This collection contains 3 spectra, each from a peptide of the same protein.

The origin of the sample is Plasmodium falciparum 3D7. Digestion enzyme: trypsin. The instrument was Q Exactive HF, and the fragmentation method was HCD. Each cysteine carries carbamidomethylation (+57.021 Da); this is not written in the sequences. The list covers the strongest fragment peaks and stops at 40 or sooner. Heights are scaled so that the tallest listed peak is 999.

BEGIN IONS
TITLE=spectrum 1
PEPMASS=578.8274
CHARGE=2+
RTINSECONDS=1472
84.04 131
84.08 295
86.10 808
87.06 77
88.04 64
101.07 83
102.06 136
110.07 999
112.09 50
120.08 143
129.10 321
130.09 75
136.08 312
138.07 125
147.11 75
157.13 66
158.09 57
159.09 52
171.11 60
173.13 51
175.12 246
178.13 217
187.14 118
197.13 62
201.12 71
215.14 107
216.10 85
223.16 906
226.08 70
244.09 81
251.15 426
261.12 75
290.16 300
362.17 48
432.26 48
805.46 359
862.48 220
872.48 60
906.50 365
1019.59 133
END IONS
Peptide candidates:
- HITPYLSLGR	99%
Fragment annotation: L/I immonium (86.10), H immonium (110.07), R-NH3 immonium (112.09), Y immonium (136.08), y1-NH3 (158.09), LG internal (171.11), LS-CO internal (173.13), y1 (175.12), IT-CO internal (187.14), IT-H2O internal (197.13), LS internal (201.12), IT internal (215.14), a2 (223.16), b2 (251.15), PY internal (261.12), TPY internal (362.17), y4 (432.26), y7 (805.46), y8 (906.50), y9 (1019.59)

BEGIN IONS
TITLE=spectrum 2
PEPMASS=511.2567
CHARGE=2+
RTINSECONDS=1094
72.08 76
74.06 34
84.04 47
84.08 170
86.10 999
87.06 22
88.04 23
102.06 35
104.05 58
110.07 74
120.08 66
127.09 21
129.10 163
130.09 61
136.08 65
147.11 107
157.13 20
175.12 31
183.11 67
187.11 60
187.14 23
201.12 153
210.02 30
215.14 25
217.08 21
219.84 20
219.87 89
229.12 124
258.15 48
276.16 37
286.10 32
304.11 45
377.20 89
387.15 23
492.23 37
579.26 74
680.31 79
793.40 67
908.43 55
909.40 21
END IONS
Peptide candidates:
- IDLTSDTEK	99%
Fragment annotation: T immonium (74.06), E-H2O immonium (84.04), K-NH3 immonium (84.08), L/I immonium (86.10), D immonium (88.04), E immonium (102.06), y1-H2O (129.10), y1-NH3 (130.09), y1 (147.11), LT-CO internal (187.14), a2 (201.12), LT internal (215.14), DT internal (217.08), b2 (229.12), y2-H2O (258.15), y2 (276.16), TSD-H2O internal (286.10), TSD internal (304.11), y3 (377.20), y4 (492.23), y5 (579.26), y6 (680.31), y7 (793.40), y8 (908.43)

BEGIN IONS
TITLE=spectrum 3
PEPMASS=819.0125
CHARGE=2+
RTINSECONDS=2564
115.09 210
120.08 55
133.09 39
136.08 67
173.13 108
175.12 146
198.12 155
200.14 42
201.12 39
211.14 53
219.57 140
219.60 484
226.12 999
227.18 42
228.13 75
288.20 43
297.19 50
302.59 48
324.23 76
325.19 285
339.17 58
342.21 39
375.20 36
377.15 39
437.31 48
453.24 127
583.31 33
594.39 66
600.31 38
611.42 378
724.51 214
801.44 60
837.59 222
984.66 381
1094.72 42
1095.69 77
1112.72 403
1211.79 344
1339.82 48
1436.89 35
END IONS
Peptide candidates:
- SLPQVQFILPLLLR	99%
Fragment annotation: F immonium (120.08), a2 (173.13), y1 (175.12), PQ-CO internal (198.12), QV-CO internal (200.14), b2 (201.12), LP internal (211.14), PQ internal (226.12), IL internal (227.18), QV internal (228.13), y2 (288.20), ILP internal (324.23), PQV internal (325.19), VQF internal (375.20), ILPL internal (437.31), PQVQ internal (453.24), y5-NH3 (594.39), PQVQF internal (600.31), y5 (611.42), y6 (724.51), y7 (837.59), y8 (984.66), y9-NH3 (1095.69), y9 (1112.72), y10 (1211.79), y11 (1339.82), y12 (1436.89)

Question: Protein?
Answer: ATP-dependent RNA helicase, putative (PF3D7_0602100, C6KSM1).

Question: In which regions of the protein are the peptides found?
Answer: IDLTSDTEK (530-538), SLPQVQFILPLLLR (558-571), HITPYLSLGR (866-875).

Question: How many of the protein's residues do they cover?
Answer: In residues: 33 of 1350, or 2%.